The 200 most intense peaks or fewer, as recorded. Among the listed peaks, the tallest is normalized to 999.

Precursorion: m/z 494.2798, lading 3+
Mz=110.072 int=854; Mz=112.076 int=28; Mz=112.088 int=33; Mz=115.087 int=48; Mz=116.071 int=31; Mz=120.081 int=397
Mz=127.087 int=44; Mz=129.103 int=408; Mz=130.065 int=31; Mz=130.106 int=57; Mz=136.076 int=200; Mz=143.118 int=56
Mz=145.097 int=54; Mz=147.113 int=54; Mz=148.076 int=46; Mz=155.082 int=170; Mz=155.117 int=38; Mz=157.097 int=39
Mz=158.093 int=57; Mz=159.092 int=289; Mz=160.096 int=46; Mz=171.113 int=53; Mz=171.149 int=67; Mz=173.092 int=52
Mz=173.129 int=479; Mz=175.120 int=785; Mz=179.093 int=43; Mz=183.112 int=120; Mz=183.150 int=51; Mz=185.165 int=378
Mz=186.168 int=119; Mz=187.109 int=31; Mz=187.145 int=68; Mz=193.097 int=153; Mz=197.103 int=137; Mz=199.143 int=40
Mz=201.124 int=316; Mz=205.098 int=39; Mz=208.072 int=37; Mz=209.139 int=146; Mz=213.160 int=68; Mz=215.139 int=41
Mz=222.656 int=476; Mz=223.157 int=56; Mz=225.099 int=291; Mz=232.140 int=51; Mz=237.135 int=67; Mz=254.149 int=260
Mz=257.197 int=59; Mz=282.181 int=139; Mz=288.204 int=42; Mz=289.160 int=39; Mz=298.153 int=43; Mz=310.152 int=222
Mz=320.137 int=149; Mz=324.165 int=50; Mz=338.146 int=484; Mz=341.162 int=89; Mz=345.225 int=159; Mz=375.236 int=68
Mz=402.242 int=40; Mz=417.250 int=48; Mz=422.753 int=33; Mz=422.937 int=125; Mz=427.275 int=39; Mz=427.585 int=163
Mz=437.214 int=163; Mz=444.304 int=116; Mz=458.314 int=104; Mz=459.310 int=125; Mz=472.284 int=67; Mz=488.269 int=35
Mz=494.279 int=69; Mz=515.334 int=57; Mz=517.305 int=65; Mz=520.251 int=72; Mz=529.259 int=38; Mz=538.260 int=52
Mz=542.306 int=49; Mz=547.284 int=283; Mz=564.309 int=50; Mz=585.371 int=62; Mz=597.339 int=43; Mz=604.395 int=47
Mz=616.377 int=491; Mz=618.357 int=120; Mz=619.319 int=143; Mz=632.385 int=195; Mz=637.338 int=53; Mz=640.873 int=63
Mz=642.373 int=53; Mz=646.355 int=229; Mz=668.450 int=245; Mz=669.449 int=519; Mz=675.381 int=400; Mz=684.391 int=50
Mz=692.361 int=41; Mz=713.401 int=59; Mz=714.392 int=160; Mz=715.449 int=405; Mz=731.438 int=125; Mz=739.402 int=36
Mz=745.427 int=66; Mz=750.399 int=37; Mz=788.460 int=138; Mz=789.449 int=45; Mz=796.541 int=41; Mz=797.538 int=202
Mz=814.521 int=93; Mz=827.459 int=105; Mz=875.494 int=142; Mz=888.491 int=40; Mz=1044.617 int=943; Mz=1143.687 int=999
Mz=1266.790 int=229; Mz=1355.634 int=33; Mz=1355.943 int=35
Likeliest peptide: (+42.01)-ASHVTVIATDLRR, confident, 99%
PTMs: acetylation on the N-terminus
Calculated monoisotopic mass: 1479.8158 Da
Mass error: +1.2 ppm
Explained intensity: 40%
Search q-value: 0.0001
Protein: TUG ubiquitin-like domain-containing protein (BJF96_g7434, A0A2J8BWR8)
Precursor neutral mass: 1479.818 Da
What each peak is: 110.072 imm(H); 112.088 imm(R-NH3); 158.093 y1-NH3; 173.092 a2; 175.120 y1; 222.656 y3++; 223.157 y3++ isotope; 310.152 a3; 320.137 b3-H2O; 324.165 internal-SHV; 338.146 b3; 422.753 y7++; 427.275 y3-NH3; 427.585 y11+++; 437.214 b4; 444.304 y3; 472.284 y8++; 488.269 parent-H2O+++; 494.279 parent+++; 520.251 b5-H2O; 538.260 b5; 542.306 y4-NH3; 619.319 b6-H2O; 637.338 b6; 640.873 y11++; 642.373 y5-H2O; 675.381 y12-H2O++; 684.391 y12++; 713.401 y6-H2O; 714.392 y6-NH3; 1044.617 y9; 1143.687 y10

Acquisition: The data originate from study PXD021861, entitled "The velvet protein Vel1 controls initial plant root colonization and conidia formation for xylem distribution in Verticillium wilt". The sample originates from Verticillium dahliae JR2. Mycelium grown 72 h in potato dextrose medium; lysate GFP-Trap pull-down, glycine elution, chloroform-methanol precipitation, RapiGest, trypsin digestion, StageTip cleanup; nanoLC on PepMap C18 50 cm column, Q Exactive HF, HCD, label-free quantification. Conditions of this sample: strain: JR2; material: mycelium; medium: potato dextrose medium; time: 72 h growth; extract: GFP-Trap affinity pull-down. Enzyme used for proteolysis: trypsin. Note that the instrument was Q Exactive HF. Processing: isotope clusters collapsed and converted to charge 1; other peaks left as measured.